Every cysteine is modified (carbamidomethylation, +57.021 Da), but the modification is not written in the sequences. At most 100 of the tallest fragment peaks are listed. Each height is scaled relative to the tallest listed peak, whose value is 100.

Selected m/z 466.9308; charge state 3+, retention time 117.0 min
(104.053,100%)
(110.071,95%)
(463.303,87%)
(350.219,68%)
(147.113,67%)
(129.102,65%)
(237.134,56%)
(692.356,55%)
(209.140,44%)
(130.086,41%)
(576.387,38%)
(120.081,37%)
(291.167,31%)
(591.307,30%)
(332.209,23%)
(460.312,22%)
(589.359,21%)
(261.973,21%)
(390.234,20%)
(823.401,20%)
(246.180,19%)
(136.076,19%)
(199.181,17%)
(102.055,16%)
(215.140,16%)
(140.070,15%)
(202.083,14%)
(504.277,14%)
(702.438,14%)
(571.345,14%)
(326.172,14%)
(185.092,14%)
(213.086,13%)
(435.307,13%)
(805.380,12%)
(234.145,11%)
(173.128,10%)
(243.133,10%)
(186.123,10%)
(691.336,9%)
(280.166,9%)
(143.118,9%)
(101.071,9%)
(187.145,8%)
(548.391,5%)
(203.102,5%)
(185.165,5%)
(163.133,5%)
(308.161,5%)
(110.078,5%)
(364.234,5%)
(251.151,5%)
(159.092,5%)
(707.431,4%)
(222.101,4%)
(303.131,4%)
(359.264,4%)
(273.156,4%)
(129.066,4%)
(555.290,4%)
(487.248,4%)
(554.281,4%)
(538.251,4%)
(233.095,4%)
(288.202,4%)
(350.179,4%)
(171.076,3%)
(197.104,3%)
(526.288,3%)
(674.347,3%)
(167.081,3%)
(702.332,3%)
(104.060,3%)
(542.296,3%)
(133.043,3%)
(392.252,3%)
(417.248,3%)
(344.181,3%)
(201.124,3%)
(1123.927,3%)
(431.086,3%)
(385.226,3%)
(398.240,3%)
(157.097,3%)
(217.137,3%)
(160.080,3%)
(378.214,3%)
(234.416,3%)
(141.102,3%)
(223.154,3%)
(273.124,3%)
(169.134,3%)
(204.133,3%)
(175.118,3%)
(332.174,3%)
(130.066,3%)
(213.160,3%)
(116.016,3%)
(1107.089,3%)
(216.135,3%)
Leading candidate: HVILIMTSNVGSK
Certainty: 99%
Mods: none; Molecular formula: C61H107N17O18S; Theoretical neutral mass: 1397.7701 Da; Precursor error: +0.4 ppm; Measured neutral mass: 1397.771 Da
Fragment assignments:
104.053 Imm-M
110.071 Imm-H
463.303 b4
350.219 b3
147.113 y1
129.102 y1-18
237.134 b2
692.356 y7
209.140 a2
130.086 y1-17
576.387 b5
291.167 y3
591.307 y6
332.209 b3-18
390.234 y4
823.401 y8
202.083 internal SN
504.277 y5
435.307 a4
805.380 y8-18
234.145 y2
548.391 a5
185.165 internal VI-28
707.431 b6
303.131 internal TSN
273.156 y3-18
487.248 y5-17
233.095 internal MT
674.347 y7-18
157.097 internal VG
213.160 internal VI
216.135 y2-18

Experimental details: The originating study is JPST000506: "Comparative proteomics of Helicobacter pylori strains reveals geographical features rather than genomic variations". The sample was digested using trypsin.